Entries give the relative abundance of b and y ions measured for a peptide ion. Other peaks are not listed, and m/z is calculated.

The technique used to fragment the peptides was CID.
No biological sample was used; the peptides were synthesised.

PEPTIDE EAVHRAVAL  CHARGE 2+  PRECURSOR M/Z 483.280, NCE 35
[201.087, 7] <b2>
[203.139, 16] <y2>
[219.111, 2] <b4^2+>
[265.176, 1] <y5^2+>
[297.161, 1] <b5^2+>
[300.155, 4] <b3>
[302.207, 2] <y3>
[332.680, 8] <b6^2+>
[333.706, 23] <y6^2+>
[373.245, 40] <y4>
[382.214, 56] <b7^2+>
[383.240, 24] <y7^2+>
[417.733, 100] <b8^2+>
[418.759, 18] <y8^2+>
[437.214, 7] <b4>
[529.346, 19] <y5>
[593.315, 4] <b5>
[664.353, 7] <b6>
[666.405, 26] <y6>
[763.421, 17] <b7>
[765.473, 5] <y7>
[834.458, 4] <b8>
[836.510, 1] <y8>

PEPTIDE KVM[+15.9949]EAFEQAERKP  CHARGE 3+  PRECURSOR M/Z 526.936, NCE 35
[200.637, 24] <y3^2+>
[228.171, 3] <b2>
[244.166, 5] <y2>
[265.158, 2] <y4^2+>
[288.147, 2] <b5^2+>
[300.677, 7] <y5^2+>
[361.681, 3] <b6^2+>
[364.706, 18] <y6^2+>
[375.206, 5] <b3>
[400.267, 16] <y3>
[426.202, 11] <b7^2+>
[429.227, 9] <y7^2+>
[490.231, 9] <b8^2+>
[502.762, 5] <y8^2+>
[504.249, 17] <b4>
[525.750, 1] <b9^2+>
[529.309, 1] <y4>
[538.280, 9] <y9^2+>
[575.286, 29] <b5>
[590.271, 1] <b10^2+>
[600.346, 57] <y5>
[602.801, 10] <y10^2+>
[668.322, 24] <b11^2+>
[676.319, 48] <y11^2+>
[722.354, 34] <b6>
[725.853, 94] <y12^2+>
[728.405, 23] <y6>
[732.369, 100] <b12^2+>
[851.397, 25] <b7>
[857.448, 5] <y7>
[979.455, 5] <b8>
[1004.516, 1] <y8>
[1050.492, 1] <b9>
[1075.553, 1] <y9>
[1179.535, 12] <b10>
[1204.596, 1] <y10>
[1335.636, 1] <b11>

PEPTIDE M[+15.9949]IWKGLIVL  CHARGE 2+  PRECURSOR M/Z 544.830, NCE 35
[231.170, 15] <y2>
[261.127, 4] <b2>
[288.154, 1] <b4^2+>
[321.731, 1] <y6^2+>
[344.254, 2] <y3>
[373.207, 1] <b6^2+>
[414.771, 1] <y7^2+>
[429.749, 21] <b7^2+>
[447.206, 3] <b3>
[457.338, 2] <y4>
[479.283, 100] <b8^2+>
[514.360, 2] <y5>
[575.301, 1] <b4>
[632.323, 1] <b5>
[642.455, 1] <y6>
[745.407, 6] <b6>
[828.534, 11] <y7>
[858.491, 52] <b7>
[941.618, 1] <y8>
[957.559, 16] <b8>

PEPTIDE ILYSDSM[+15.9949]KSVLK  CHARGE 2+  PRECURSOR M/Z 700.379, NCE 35
[227.175, 7] <b2>
[260.197, 5] <y2>
[359.265, 2] <y3>
[390.239, 3] <b3>
[404.733, 1] <y7^2+>
[446.297, 8] <y4>
[462.247, 3] <y8^2+>
[477.271, 1] <b4>
[505.763, 9] <y9^2+>
[521.250, 2] <b9^2+>
[570.784, 1] <b10^2+>
[574.392, 5] <y5>
[587.295, 100] <y10^2+>
[592.298, 4] <b5>
[627.326, 1] <b11^2+>
[643.837, 27] <y11^2+>
[679.330, 1] <b6>
[721.428, 2] <y6>
[808.460, 14] <y7>
[826.365, 1] <b7>
[923.487, 9] <y8>
[954.460, 2] <b8>
[1010.519, 24] <y9>
[1041.492, 2] <b9>
[1140.561, 10] <b10>
[1173.582, 27] <y10>
[1253.645, 11] <b11>
[1286.666, 1] <y11>

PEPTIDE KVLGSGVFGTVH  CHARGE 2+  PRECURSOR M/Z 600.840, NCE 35
[228.171, 8] <b2>
[255.145, 7] <y2>
[321.203, 1] <b7^2+>
[330.179, 1] <y6^2+>
[341.255, 11] <b3>
[356.193, 2] <y3>
[398.276, 5] <b4>
[402.206, 1] <y8^2+>
[413.214, 12] <y4>
[423.248, 1] <b9^2+>
[473.771, 2] <b10^2+>
[485.308, 8] <b5>
[487.259, 4] <y10^2+>
[523.306, 1] <b11^2+>
[536.793, 5] <y11^2+>
[542.330, 6] <b6>
[560.283, 32] <y5>
[641.398, 21] <b7>
[659.351, 6] <y6>
[716.373, 20] <y7>
[788.466, 12] <b8>
[803.405, 14] <y8>
[845.488, 4] <b9>
[860.426, 62] <y9>
[946.536, 13] <b10>
[973.510, 99] <y10>
[1045.604, 100] <b11>
[1072.579, 47] <y11>

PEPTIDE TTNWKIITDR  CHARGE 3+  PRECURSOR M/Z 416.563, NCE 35
[175.119, 12] <y1>
[196.100, 1] <y3^2+>
[203.103, 16] <b2>
[252.642, 5] <y4^2+>
[290.146, 3] <y2>
[309.184, 10] <y5^2+>
[316.164, 4] <b5^2+>
[317.146, 1] <b3>
[372.706, 13] <b6^2+>
[373.232, 13] <y6^2+>
[391.194, 43] <y3>
[429.248, 5] <b7^2+>
[466.272, 16] <y7^2+>
[479.771, 1] <b8^2+>
[503.225, 4] <b4>
[504.278, 26] <y4>
[523.293, 100] <y8^2+>
[537.285, 1] <b9^2+>
[573.817, 16] <y9^2+>
[617.362, 8] <y5>
[631.320, 6] <b5>
[744.404, 8] <b6>
[745.457, 5] <y6>
[857.488, 1] <b7>
[931.536, 1] <y7>
[958.536, 1] <b8>